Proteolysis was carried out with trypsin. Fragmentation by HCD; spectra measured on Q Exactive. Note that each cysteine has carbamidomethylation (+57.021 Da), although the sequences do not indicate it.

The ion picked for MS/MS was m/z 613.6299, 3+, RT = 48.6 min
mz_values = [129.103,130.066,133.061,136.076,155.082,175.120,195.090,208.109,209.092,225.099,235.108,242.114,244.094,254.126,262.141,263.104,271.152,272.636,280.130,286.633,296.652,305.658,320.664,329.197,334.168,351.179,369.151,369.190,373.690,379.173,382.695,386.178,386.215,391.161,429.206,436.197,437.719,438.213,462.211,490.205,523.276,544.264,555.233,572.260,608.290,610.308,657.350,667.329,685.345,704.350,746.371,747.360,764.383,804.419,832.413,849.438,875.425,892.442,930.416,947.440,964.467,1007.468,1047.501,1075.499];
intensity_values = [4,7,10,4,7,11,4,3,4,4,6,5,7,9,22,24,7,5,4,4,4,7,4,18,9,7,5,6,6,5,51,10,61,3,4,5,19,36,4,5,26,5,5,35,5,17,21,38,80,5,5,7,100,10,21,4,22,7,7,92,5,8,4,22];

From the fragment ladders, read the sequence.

With m/z 613.6299 and charge 3+, the precursor has a neutral mass of 1837.868 Da.

y ions read from the C-terminal end; the starting point is water plus a proton (19.018):
y1 175.120: +156.102 = R
y3 329.197: +154.077 = tentatively G + P, order unknown
y4 386.215: +57.018 = G
y5 523.276: +137.061 = H
y6 610.308: +87.032 = S
y7 667.329: +57.021 = G
y8 764.383: +97.054 = P
y9 892.442: +128.059 = Q
y10 1007.468: +115.026 = D
Taking the last y ion from MH+ leaves 831.41 = a stretch that the mass alone does not identify

Beginning at a proton (1.007), read the b ions from the N-terminus:
b2 271.152: +270.145 = tentatively N + R, order unknown
b3 386.178: +115.026 = D
b4 572.260: +186.082 = W
b5 685.345: +113.085 = L/I
b6 832.413: +147.068 = F
b7 947.440: +115.027 = D
b8 1075.499: +128.059 = Q

These steps get as far as [270.145 Da]DWLFDQPGSHG[154.077 Da]R, leaving the gaps open. Mass does not tell L from I, so L stands for either.

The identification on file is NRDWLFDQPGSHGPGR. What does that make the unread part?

Gap 270.145 -> NR (270.144)
Gap 154.077 -> PG (154.074)
Its calculated mass is 1837.861 Da, and the precursor gives 1837.868.

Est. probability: 0.99
Peak labels: {"764.383": "y8", "947.440": "b7", "685.345": "b5", "386.215": "y4", "382.695": "y8^2+", "667.329": "y7", "438.213": "y9-NH3^2+", "572.260": "b4", "523.276": "y5", "263.104": "internal FD", "1075.499": "b8", "262.141": "y5^2+", "657.350": "a5", "832.413": "b6", "437.719": "y9-H2O^2+", "329.197": "y3", "610.308": "y6", "175.120": "y1", "386.178": "b3", "804.419": "a6", "334.168": "y7^2+", "254.126": "b2-NH3", "1007.468": "y10", "271.152": "b2", "155.082": "internal PG", "305.658": "y6^2+", "747.360": "y8-NH3", "244.094": "internal DQ", "892.442": "y9", "930.416": "b7-NH3", "373.690": "y8-H2O^2+", "369.190": "y4-NH3", "235.108": "internal FD-CO", "544.264": "a4", "369.151": "b3-NH3", "242.114": "internal PGS", "746.371": "y8-H2O", "436.197": "internal PGSHG", "379.173": "internal PGSH", "555.233": "b4-NH3", "195.090": "internal HG", "225.099": "internal SH", "1047.501": "a8", "296.652": "y6-H2O^2+", "286.633": "b4^2+", "391.161": "internal FDQ"}